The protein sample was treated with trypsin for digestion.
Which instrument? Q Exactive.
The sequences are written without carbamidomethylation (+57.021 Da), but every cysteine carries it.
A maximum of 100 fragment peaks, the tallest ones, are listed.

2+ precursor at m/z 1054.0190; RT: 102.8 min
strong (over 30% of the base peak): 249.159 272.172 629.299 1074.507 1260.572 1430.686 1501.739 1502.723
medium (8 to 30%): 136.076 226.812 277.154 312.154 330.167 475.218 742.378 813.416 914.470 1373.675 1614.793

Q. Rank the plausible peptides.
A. YIDTLAGLWCTALGGNEPR [confident, 99%]

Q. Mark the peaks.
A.
m/z 272.17: y2+
m/z 629.30: y6+
m/z 742.38: y7+
m/z 813.42: y8+
m/z 914.47: y9+
m/z 1074.51: y10+
m/z 1260.57: y11+
m/z 1373.68: y12+
m/z 1430.69: y13+
m/z 1501.74: y14+
m/z 1614.79: y15+
m/z 277.15: b2+
m/z 475.22: b4-H2O+
m/z 249.16: a2+
m/z 312.15: int(IDT-H2O)
m/z 330.17: int(IDT)
m/z 136.08: immonium Y

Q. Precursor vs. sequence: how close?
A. The error is +1.4 ppm relative to the theoretical m/z of 1054.0175.

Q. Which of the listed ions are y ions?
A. y2, y6, y7, y8, y9, y10, y11, y12, y13, y14 and y15.

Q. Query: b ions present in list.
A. b2.